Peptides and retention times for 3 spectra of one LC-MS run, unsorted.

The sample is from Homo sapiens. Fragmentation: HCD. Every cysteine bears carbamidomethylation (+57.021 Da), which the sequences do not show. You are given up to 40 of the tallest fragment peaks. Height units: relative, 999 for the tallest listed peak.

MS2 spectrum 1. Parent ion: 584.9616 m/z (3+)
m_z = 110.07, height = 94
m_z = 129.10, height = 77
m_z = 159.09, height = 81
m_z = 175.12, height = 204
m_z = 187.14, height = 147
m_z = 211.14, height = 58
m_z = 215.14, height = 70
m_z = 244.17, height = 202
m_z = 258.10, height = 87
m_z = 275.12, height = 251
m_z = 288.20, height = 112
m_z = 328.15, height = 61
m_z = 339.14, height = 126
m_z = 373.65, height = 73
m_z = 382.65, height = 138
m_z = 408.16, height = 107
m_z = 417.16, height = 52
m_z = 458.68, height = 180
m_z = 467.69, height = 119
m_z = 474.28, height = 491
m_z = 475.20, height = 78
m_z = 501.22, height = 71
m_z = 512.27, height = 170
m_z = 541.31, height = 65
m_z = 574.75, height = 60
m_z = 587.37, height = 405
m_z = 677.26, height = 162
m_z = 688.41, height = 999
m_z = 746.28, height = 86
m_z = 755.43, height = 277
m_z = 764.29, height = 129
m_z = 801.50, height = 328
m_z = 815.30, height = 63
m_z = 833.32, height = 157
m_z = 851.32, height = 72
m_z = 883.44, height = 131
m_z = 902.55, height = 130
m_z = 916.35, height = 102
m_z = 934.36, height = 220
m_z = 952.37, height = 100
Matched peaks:
  110.07 immonium H
  159.09 immonium W
  175.12 y1
  187.14 int. TL-CO
  215.14 int. TL
  275.12 b2
  288.20 y2
  339.14 b6^2
  373.65 b7-H2O^2
  382.65 b7^2
  417.16 b8-H2O^2
  467.69 b9-H2O^2
  474.28 y3
  475.20 b4
  574.75 b11-H2O^2
  587.37 y4
  677.26 b6
  688.41 y5
  746.28 b7-H2O
  764.29 b7
  801.50 y6
  833.32 b8-H2O
  851.32 b8
  902.55 y7
  934.36 b9-H2O
  952.37 b9
Peptide: HHAESDSSTLTLWLR
Estimated probability: 0.99
RT: 45.8 min

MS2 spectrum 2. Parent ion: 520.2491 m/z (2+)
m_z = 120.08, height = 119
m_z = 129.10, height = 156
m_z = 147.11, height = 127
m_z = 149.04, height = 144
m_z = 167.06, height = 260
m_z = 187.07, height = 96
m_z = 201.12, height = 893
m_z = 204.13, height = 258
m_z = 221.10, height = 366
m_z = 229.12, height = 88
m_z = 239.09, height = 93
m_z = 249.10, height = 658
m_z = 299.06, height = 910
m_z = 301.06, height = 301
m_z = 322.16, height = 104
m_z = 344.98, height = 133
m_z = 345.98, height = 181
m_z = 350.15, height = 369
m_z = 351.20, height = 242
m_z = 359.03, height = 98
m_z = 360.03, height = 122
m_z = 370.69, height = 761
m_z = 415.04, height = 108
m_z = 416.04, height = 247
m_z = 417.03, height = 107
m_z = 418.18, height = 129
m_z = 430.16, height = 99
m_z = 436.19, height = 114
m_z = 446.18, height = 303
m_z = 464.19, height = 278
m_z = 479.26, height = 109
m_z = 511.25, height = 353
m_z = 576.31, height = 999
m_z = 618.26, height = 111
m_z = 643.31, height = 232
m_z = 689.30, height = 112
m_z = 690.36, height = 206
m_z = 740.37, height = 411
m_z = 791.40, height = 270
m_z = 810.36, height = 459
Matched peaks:
  120.08 immonium F
  129.10 y1-H2O
  147.11 y1
  204.13 y2
  221.10 a2
  249.10 b2
  350.15 b3
  351.20 y3
  436.19 a4
  446.18 b4-H2O
  464.19 b4
  479.26 y5
  511.25 precursor-H2O^2
  576.31 y6
  618.26 b6
  689.30 b7
  690.36 y7
  791.40 y8
Peptide: [Gln->pyro-Glu]-QHTNPGAFGK
Estimated probability: 0.99
RT: 28.2 min

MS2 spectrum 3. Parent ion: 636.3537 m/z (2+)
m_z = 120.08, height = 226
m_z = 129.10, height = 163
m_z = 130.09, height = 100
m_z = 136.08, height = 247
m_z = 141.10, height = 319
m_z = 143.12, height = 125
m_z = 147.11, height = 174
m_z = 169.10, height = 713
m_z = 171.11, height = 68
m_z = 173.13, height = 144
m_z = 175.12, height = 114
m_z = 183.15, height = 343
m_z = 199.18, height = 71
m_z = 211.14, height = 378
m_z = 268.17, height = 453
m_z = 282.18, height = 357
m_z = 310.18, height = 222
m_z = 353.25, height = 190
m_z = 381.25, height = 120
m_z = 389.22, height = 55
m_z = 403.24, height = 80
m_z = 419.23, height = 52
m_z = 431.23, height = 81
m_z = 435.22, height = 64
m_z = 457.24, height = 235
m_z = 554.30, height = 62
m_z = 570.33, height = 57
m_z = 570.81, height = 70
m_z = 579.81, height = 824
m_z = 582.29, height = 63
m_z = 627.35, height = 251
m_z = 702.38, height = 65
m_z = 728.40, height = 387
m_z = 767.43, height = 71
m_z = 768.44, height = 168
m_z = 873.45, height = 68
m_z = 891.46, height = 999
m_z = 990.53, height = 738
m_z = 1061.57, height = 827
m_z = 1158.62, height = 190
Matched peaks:
  120.08 immonium F
  129.10 y1-H2O
  130.09 y1-NH3
  136.08 immonium Y
  141.10 int. PA-CO
  143.12 int. AV-CO
  147.11 y1
  169.10 int. PA
  171.11 int. AV
  183.15 a2
  211.14 b2
  268.17 int. PAV
  282.18 b3
  310.18 y2
  353.25 a4
  381.25 b4
  419.23 int. TGLF
  431.23 int. PAVY
  435.22 int. AVYT
  457.24 y3
  570.33 y4
  570.81 y10-H2O^2
  579.81 y10^2
  627.35 y5
  702.38 b7
  728.40 y6
  873.45 y7-H2O
  891.46 y7
  990.53 y8
  1061.57 y9
  1158.62 y10
Peptide: LPAVYTGLFYK
Estimated probability: 0.99
RT: 50.3 min